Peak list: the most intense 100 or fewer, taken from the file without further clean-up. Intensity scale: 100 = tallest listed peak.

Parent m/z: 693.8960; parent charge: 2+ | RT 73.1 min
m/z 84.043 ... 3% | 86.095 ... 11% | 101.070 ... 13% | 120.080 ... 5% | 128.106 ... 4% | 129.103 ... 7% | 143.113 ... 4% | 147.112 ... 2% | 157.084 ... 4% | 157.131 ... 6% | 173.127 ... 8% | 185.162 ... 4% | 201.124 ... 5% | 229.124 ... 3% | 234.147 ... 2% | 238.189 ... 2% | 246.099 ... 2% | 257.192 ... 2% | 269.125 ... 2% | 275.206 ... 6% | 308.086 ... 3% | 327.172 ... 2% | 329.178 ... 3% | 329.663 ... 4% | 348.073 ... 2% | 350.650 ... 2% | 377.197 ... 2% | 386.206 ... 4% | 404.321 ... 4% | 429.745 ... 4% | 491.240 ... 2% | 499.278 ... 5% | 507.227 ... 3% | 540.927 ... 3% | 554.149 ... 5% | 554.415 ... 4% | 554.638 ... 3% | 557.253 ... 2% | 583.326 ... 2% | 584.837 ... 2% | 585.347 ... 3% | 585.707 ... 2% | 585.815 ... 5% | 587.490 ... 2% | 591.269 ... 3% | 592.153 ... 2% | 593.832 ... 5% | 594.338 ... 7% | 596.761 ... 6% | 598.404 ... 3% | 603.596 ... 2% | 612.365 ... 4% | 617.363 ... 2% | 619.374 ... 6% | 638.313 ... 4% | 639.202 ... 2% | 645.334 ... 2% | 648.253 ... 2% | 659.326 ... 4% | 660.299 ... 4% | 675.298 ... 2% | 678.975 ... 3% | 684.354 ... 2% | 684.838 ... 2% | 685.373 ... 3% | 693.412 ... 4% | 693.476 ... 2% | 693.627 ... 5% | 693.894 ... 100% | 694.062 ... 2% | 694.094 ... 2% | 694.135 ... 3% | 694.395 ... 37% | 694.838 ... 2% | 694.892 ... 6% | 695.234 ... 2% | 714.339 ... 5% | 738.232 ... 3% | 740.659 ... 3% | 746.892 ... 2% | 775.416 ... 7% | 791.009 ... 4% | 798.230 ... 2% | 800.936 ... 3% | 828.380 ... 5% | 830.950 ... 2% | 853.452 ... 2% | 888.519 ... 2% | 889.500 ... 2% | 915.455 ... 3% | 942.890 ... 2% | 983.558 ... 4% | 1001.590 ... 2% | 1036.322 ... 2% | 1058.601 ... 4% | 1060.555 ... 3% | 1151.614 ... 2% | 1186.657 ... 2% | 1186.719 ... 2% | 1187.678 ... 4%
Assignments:
* 147.112 = y1
* 275.206 = y2
* 775.416 = y6
* 888.519 = y7
* 1001.590 = y8
* 1058.601 = y9
* 1186.657 = y10
* 593.832 = y10^2
* 201.124 = b2
* 329.178 = b3
* 386.206 = b4
* 499.278 = b5
* 612.365 = b6
* 983.558 = b9
* 129.103 = y1-H2O
* 584.837 = y10-H2O^2
* 173.127 = a2
* 685.373 = prec-NH3^2
* 693.894 = prec^2
* 84.043 = immonium E-H2O
* 86.095 = immonium L/I
* 101.070 = immonium Q
* 594.338 = y10^2 13C
Plausible peptides:
- TVQGLIEELEKK | 0.99
PTMs: none
Chemical formula: C61H107N15O21
Precursor mass error: +0.6 ppm
Share of listed intensity explained: 44%
Observed mass: 1385.777 Da

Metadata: Species sampled: Morus alba. Conditions of this sample: material: suspension culture cells; extract: total protein, phenol extraction, tryptic digest. The digesting enzyme was trypsin. MS instrument: 6550 iFunnel Q-TOF LC/MS | fragmentation: CID.